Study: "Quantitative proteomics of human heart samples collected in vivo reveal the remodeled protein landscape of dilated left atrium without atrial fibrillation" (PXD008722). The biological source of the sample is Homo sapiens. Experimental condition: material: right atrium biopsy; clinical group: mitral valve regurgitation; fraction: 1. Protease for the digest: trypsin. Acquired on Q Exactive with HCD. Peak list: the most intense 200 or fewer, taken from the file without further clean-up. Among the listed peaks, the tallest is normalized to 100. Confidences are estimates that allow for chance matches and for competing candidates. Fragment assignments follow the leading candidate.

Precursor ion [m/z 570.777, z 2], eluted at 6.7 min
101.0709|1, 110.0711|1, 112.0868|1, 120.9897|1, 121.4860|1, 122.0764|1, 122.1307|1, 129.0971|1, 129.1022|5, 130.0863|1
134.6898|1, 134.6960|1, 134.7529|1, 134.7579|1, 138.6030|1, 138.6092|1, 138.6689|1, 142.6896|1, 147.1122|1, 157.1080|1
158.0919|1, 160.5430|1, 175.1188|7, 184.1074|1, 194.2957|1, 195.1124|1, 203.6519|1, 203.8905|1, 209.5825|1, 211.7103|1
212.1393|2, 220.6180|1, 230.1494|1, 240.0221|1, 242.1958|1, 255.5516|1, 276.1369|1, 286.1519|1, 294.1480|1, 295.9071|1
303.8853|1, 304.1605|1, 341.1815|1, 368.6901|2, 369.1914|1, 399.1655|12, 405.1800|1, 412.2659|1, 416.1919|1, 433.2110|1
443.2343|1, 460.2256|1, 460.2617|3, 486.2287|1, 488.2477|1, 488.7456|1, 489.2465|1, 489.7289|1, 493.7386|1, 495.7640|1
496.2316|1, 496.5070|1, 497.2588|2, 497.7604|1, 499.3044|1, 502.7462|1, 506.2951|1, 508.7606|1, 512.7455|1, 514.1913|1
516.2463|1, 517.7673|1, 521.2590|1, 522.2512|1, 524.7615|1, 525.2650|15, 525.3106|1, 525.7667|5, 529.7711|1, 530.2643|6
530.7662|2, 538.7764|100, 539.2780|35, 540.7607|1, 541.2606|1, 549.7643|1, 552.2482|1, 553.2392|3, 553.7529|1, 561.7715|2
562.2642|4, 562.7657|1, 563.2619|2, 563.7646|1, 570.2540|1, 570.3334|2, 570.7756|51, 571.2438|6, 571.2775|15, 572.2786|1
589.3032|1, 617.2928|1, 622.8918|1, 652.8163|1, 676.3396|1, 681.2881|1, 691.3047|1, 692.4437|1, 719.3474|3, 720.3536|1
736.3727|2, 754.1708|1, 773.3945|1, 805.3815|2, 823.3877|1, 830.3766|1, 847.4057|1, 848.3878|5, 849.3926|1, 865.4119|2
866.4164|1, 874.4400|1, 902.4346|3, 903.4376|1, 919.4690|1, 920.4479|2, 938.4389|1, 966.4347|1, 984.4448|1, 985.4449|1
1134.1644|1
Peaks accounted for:
y(1)+ +R 175.1188
y(2)+ +E 304.1605
y(3)+ +R 460.2617
y(4)+ +E 589.3032
y(5)+ +F 736.3727
y(5)++ 368.6901
y(6)+ +E 865.4119
y(6)++ 433.2110
y(7)++ +K 497.2588
b(2)+ +M(ox)K 276.1369
b(3)+ +E 405.1800
b(4)+ +F 552.2482
b(5)+ +E 681.2881
b(7)+ +RE 966.4347
y(1)-H2O+ 157.1080
y(1)-NH3+ 158.0919
y(2)-H2O+ 286.1519
y(3)-NH3+ 443.2343
y(5)-NH3+ 719.3474
y(6)-H2O+ 847.4057
y(6)-NH3+ 848.3878
y(7)-NH3++ 488.7456
b(2)-CH4SO+ 212.1393
b(3)-CH4SO+ 341.1815
b(4)-CH4SO+ 488.2477
b(5)-CH4SO+ 617.2928
b(6)-CH4SO+ 773.3945
b(7)-CH4SO+ 902.4346
a(7)+ 938.4389
prec-CH4SO++ 538.7764
prec-H2O++ 561.7715
prec-NH3++ 562.2642
prec++ 570.7756
R-NH3 immonium 112.0868
y(5)++ isotope 369.1914
y(7)-NH3++ isotope 489.2465
y(7)++ isotope 497.7604
prec-CH4SO++ isotope 539.2780
prec-NH3++ isotope 562.7657
prec++ isotope 571.2775
y(5)-NH3+ isotope 720.3536
y(6)-NH3+ isotope 849.3926
y(6)+ isotope 866.4164
b(7)-CH4SO+ isotope 903.4376
Plausible peptides:
#1 M(ox)KEFERER [0.99]
Modified residues: oxidation on M1
Chemical formula: C47H77N15O16S
Monoisotopic mass: 1139.5393 Da
Explained intensity: 74%
Backbone bonds with an ion: 7 of 7
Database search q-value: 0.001